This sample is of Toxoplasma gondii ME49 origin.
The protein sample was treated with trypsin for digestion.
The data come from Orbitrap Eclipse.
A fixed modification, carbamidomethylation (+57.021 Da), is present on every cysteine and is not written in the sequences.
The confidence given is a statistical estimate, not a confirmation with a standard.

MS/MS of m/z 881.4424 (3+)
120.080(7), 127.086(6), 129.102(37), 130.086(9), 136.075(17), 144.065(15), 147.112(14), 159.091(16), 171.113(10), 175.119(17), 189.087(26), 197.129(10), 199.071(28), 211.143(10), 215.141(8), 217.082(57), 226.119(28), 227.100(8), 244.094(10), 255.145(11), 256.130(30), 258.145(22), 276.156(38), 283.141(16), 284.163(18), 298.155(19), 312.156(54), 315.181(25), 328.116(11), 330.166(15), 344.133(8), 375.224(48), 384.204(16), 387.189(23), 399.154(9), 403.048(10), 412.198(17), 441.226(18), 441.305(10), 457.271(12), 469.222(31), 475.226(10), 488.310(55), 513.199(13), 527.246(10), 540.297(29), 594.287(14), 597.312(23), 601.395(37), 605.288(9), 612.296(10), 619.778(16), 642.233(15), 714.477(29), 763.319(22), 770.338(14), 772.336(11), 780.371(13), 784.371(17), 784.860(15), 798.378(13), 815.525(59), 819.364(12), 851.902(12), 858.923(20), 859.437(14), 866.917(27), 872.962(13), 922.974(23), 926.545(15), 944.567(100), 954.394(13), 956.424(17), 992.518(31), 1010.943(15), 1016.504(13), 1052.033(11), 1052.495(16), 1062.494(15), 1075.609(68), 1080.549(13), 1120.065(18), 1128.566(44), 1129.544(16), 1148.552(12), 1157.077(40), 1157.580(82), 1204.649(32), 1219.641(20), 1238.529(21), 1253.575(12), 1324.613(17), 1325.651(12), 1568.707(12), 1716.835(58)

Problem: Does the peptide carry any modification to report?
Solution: Negative.

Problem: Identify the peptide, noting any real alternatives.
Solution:
- DTLGPGAWKPDDANEMETLLLVEK [0.99]

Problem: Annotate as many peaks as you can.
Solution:
944.567	y8
1157.580	y21++ M+1
1075.609	y9
815.525	y7
1716.835	y15
217.082	b2
488.310	y4
312.156	b3-H2O
375.224	y3
1128.566	y20++
1157.077	y21++
276.156	y2
601.395	y5
129.102	y1-H2O
1204.649	y10
714.477	y6
540.297	int. PGAWK
226.119	int. PGA
199.071	b2-H2O
189.087	a2
315.181	int. WK
387.189	b4
922.974	y16++
258.145	y2-H2O
858.923	y15++
1324.613	b13
412.198	int. PGAW
159.091	immonium W
283.141	int. GPGA
330.166	b3
642.233	int. PDDANE
594.287	b7-H2O
147.112	y1
780.371	b8-H2O
798.378	b8
1148.552	y21-NH3++
1253.575	b12
328.116	int. PDD
475.226	int. METL
197.129	int. TL-H2O
612.296	b7
441.305	int. TLLL
244.094	int. NE
171.113	int. LG
399.154	int. PDDA
130.086	y1-NH3
215.141	int. TL

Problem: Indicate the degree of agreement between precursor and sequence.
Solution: m/z (calc) = 881.4388; error = +4.1 ppm.